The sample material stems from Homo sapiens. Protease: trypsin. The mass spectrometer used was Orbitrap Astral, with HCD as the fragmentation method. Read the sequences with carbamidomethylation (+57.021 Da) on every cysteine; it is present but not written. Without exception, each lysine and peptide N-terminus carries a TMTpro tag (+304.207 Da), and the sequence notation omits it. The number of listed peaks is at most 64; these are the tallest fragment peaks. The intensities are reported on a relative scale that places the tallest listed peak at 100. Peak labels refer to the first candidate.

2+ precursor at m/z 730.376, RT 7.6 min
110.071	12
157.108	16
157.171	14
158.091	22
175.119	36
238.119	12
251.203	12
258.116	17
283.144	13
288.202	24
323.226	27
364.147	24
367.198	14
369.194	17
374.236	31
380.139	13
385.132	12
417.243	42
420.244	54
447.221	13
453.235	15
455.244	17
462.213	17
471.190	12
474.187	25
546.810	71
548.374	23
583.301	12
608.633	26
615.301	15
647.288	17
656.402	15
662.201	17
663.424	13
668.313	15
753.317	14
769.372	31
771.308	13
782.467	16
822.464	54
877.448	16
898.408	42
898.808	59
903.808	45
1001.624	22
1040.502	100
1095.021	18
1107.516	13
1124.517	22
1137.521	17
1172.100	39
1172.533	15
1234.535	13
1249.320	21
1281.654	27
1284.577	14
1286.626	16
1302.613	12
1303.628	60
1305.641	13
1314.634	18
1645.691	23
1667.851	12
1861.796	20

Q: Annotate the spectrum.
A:
| m/z | ion |
|---|---|
| 1040.502 | y8 |
| 420.244 | b1 |
| 417.243 | y3 |
| 175.119 | y1 |
| 288.202 | y2 |
| 158.091 | y1-NH3 |
| 157.108 | y1-H2O |
| 877.448 | y7 |
| 1172.533 | b7 |
| 583.301 | b2 |

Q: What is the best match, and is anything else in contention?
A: N[+0.9840]YITMDELR
ID confidence: fairly confident
Runners-up: none

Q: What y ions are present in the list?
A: y1, y2, y3, y7 and y8.